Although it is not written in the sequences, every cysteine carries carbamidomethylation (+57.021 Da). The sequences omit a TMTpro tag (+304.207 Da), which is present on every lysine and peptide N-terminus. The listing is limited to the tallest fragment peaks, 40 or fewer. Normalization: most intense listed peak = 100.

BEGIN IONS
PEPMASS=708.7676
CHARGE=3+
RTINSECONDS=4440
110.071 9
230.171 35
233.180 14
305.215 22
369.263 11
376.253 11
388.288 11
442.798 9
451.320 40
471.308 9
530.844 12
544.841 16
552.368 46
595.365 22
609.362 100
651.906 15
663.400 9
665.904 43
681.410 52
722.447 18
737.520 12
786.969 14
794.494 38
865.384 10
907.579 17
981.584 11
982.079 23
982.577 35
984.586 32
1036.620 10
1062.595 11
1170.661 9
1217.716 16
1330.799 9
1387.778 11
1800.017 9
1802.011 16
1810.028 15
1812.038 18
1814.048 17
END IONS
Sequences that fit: {"KFGFEIIETK": "99%"}
Modified residues: only the fixed ones | Precursor mass error: -0.1 ppm | Intensity explained: 60% | Bond coverage: 9 of 9 | From protein: N-alpha-acetyltransferase 50 (NAA50, Q9GZZ1) | Taxon: Homo sapiens
Assignments:
609.362	b5(2+)
681.410	y3
552.368	y2
665.904	b6(2+)
451.320	y1
794.494	y4
305.215	tag ion
722.447	b7(2+)
907.579	y5
1217.716	b5
544.841	b4(2+)
786.969	b8(2+)
737.520	b1
369.263	b1(2+)
1387.778	y9
1036.620	y6
1330.799	b6
471.308	b3(2+)
442.798	b2(2+)
663.400	y3-H2O

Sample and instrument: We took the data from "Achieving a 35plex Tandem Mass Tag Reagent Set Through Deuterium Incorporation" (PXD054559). The origin of the sample is Homo sapiens. Sample conditions: material: cells. Proteolysis: trypsin. Fragmentation was done with HCD.